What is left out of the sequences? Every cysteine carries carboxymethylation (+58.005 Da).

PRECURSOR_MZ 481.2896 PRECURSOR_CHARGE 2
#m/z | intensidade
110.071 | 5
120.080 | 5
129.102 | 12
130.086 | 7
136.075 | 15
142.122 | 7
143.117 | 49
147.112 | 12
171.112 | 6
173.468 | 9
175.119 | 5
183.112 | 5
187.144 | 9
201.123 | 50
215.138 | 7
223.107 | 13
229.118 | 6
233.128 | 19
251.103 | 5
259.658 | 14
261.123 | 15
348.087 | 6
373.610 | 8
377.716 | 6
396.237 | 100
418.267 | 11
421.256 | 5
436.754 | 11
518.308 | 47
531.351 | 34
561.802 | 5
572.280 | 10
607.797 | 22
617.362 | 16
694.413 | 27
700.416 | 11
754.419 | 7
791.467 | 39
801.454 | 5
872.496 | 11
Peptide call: GIPYLGTLK [high]
Modified residues: none
Chemical formula: C46H76N10O12
Share of listed intensity explained: 63%
Bonds covered: 5 of 8
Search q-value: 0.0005
Annotated peaks:
* 147.112 = y1
* 418.267 = y4
* 531.351 = y5
* 694.413 = y6
* 791.467 = y7
* 396.237 = y7²⁺
* 171.112 = b2
* 129.102 = y1-H2O
* 130.086 = y1-NH3
* 201.123 = y4-NH3²⁺
* 143.117 = a2
* 187.144 = internal TL-CO
* 215.138 = internal TL
* 233.128 = internal PY-CO
* 261.123 = internal PY
* 136.075 = immonium Y

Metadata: The origin of the sample is Sus scrofa. The sample: material: vocal fold; treatment: native (not decellularized). Enzyme: trypsin. Instrument: Orbitrap Fusion.